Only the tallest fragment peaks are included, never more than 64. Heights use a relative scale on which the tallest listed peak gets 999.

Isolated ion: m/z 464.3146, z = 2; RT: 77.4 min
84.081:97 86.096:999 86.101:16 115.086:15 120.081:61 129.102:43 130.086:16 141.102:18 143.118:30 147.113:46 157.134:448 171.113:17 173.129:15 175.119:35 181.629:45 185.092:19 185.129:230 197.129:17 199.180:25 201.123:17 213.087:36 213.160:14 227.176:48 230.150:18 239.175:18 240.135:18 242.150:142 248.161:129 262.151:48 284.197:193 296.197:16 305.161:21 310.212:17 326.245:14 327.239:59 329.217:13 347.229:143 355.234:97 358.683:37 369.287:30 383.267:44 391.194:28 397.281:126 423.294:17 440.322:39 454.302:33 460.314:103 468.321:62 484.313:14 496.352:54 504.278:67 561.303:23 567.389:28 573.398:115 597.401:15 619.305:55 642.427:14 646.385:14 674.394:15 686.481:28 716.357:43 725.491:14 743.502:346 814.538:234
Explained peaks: 84.081 [immonium K-17] | 86.096 [immonium L/I] | 129.102 [y1-18] | 130.086 [y1-17] | 143.118 [int GL-28] | 147.113 [y1] | 157.134 [a2] | 171.113 [int GL] | 173.129 [int VT-28] | 185.129 [b2] | 199.180 [int LL-28] | 201.123 [int VT] | 213.160 [int LV] | 227.176 [int LL] | 230.150 [y2-18] | 242.150 [b3] | 248.161 [y2] | 284.197 [int GLL] | 326.245 [int LLV] | 327.239 [a4] | 329.217 [y3-18] | 347.229 [y3] | 355.234 [b4] | 397.281 [int GLLL] | 440.322 [a5] | 460.314 [y4] | 468.321 [b5] | 573.398 [y5] | 686.481 [y6] | 725.491 [y7-18] | 743.502 [y7] | 814.538 [y8]
Sequence: LAGLLLVTK - firm
Mods: none
Chemical formula: C44H82N10O11
Share of listed intensity explained: 81%
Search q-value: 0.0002
Observed mass: 926.615 Da
Residues the ladder does not order: none
Another precursor seems to contribute: KVEFGLPDLESR, 3+, precursor 463.92. Ions: 175.119 [y1] | 262.151 [y2] | 391.194 [y3] | 504.278 [b4] | 561.303 [b5] | 619.305 [y5] | 716.357 [y6]

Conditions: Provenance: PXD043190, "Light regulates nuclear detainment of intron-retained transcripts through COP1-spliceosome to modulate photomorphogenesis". Sample species: Arabidopsis thaliana. Recorded for this sample: genotype: DCS3 overexpression (HA tag); treatment: immunoprecipitation bait DCS3 (HA tag). The digesting enzyme was trypsin. Data were collected with HCD fragmentation on Orbitrap Fusion.